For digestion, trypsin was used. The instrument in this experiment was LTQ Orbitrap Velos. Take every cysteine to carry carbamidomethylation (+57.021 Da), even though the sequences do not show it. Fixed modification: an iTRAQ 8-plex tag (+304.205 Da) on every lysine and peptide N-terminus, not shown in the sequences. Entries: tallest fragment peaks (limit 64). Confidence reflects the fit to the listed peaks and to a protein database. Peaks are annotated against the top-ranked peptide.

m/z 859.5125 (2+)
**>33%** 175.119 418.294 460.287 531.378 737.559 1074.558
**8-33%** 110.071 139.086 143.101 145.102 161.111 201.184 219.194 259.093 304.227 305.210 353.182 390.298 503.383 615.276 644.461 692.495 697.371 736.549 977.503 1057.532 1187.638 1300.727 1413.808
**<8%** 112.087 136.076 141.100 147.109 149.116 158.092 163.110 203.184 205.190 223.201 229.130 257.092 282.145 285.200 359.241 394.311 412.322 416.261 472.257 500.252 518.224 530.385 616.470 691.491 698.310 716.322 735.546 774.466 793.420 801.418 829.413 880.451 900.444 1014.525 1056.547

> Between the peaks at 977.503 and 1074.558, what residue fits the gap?
Spacing 97.055 -> proline (P), residue mass 97.053.

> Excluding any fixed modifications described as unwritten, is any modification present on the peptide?
No, there is none to report.

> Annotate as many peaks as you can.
{"y1": 175.119, "y3": 359.241, "y4": 460.287, "y7": 793.420, "y8": 880.451, "y9": 977.503, "y10": 1074.558, "y11": 1187.638, "y12": 1300.727, "b1": 418.294, "b2": 531.378, "b3": 644.461, "y1-NH3": 158.092, "y2-NH3": 229.130, "y6-NH3++": 353.182, "y10-H2O": 1056.547, "y10-NH3": 1057.532, "a1": 390.298, "a2": 503.383, "a3": 616.470, "int PPS": 282.145, "int PPSAF": 500.252, "int PSAFD": 518.224, "int PPSAFD": 615.276, "imm. R-NH3": 112.087, "cleaved tag": 305.210}

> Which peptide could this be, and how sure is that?
ILLPPSAFDTLAR
Assignment confidence: very high

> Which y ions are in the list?
y1, y3, y4, y7, y8, y9, y10, y11 and y12.